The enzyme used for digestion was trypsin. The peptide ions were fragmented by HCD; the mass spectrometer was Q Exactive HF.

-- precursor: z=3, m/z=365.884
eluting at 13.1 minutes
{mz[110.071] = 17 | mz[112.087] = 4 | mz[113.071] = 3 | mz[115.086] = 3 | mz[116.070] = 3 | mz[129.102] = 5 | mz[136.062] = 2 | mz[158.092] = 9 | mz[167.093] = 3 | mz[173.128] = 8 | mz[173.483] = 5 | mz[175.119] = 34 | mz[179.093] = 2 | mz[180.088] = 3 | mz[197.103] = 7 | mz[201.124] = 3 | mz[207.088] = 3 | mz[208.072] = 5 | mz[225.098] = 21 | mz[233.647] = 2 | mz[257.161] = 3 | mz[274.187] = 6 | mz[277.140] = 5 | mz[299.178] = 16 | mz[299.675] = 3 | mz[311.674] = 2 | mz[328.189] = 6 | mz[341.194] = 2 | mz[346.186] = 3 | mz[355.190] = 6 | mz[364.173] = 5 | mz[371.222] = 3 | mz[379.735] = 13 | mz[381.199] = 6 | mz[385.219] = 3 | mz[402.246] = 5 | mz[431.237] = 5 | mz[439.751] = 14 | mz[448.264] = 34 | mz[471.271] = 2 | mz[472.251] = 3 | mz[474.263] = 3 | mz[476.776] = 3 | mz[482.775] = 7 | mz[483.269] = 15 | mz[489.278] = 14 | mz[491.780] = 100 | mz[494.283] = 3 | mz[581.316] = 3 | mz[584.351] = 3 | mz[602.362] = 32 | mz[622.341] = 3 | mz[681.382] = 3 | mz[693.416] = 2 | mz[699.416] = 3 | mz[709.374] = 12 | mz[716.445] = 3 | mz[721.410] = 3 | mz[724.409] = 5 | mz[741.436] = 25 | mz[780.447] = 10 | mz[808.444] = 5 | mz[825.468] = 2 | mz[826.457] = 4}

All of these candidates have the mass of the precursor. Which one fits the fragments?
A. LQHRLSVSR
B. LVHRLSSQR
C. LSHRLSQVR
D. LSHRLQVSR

The answer is LSHRLSQVR, option C. Matched b and y ions by option: 2 for A, 2 for B, 10 for C and 8 for D.

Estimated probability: 0.99
Peak labels:
175.119 → y1 +R
274.187 → y2 +V
402.246 → y3 +Q
489.278 → y4 +S
602.362 → y5 +L
379.735 → y6 2+ +R
448.264 → y7 2+ +H
299.178 → y7 3+
491.780 → y8 2+ +S
328.189 → y8 3+
201.124 → b2 +LS
494.283 → b4 +HR
158.092 → y1-NH3
257.161 → y2-NH3
385.219 → y3-NH3
471.271 → y4-H2O
472.251 → y4-NH3
584.351 → y5-H2O
741.436 → y6-NH3
371.222 → y6-NH3 2+
439.751 → y7-NH3 2+
482.775 → y8-H2O 2+
483.269 → y8-NH3 2+
173.128 → a2
197.103 → int. SH-CO
207.088 → int. SH-H2O
225.098 → int. SH
381.199 → int. SHR
110.071 → H immonium
112.087 → R-NH3 immonium